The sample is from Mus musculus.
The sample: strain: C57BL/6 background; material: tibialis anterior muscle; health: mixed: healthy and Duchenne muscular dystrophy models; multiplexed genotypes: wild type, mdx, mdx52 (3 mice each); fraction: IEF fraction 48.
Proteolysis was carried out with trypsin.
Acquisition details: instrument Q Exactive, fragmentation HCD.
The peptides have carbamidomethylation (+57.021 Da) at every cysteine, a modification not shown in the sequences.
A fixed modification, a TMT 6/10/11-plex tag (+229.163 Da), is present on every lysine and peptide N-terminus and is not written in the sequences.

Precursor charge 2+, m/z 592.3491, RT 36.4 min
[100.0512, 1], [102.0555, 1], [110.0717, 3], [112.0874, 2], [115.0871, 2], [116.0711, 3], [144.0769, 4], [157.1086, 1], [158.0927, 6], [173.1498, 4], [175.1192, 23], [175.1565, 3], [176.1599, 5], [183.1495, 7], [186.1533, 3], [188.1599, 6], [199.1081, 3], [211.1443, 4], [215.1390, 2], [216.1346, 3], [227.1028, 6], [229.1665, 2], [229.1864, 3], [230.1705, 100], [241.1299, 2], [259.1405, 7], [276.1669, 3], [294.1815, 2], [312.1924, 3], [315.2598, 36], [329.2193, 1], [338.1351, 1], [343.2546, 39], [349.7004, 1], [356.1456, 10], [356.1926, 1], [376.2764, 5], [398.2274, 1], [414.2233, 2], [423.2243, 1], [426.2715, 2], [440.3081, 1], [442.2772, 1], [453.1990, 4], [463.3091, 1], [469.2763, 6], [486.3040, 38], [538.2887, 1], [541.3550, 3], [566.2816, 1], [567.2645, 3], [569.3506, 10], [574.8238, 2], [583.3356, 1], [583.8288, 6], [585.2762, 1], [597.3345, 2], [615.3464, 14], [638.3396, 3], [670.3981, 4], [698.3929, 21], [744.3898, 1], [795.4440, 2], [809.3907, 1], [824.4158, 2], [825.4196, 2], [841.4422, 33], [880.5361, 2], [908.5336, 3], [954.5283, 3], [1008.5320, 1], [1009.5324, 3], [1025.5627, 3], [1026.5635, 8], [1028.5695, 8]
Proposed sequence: LPEEPITR, probability 0.99
Intensity explained: 79%
Backbone bonds with an ion: 7 of 7
Organism: Mus musculus
Precursor neutral mass: 1182.684 Da
Fragment matches:
mz,ion
102.0555,imm(E)
112.0874,imm(R-NH3)
157.1086,y1-H2O
158.0927,y1-NH3
175.1192,y1
183.1495,PI-CO internal
199.1081,PE-CO internal
211.1443,PI internal
215.1390,IT internal
227.1028,PE internal
230.1705,cleaved tag
259.1405,y2-NH3
276.1669,y2
294.1815,PIT-H2O internal
312.1924,PIT internal
315.2598,a1
338.1351,PEE-H2O internal
343.2546,b1
356.1456,PEE internal
440.3081,b2
453.1990,PEEP internal
469.2763,y4-NH3
486.3040,y4
541.3550,a3
566.2816,PEEPI internal
569.3506,b3
597.3345,y5-H2O
615.3464,y5
670.3981,a4
698.3929,b4
744.3898,y6
795.4440,b5
824.4158,y7-NH3
825.4196,y7-NH3 iso1
841.4422,y7
880.5361,a6
908.5336,b6